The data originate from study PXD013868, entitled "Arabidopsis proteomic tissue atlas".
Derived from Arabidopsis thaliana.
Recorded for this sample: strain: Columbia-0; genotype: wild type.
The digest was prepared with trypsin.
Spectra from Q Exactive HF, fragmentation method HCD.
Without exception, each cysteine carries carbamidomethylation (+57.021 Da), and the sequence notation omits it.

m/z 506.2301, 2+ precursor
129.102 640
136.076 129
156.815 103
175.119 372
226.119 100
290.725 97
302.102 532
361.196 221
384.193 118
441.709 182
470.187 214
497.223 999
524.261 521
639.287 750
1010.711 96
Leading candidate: EDKDYWR - firm
Modified residues: none | Theoretical neutral mass: 1010.4458 Da | Precursor error: -0.1 ppm | Intensity explained: 69% | Backbone bonds with an ion: 6 of 6 | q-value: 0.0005 | Order taken from the database: none
Peak identities:
imm. Y 136.076
y1 175.119
y2 361.196
y5²⁺ 384.193
y6²⁺ 441.709
b4-H2O 470.187
prec-H2O²⁺ 497.223
y3 524.261
y4 639.287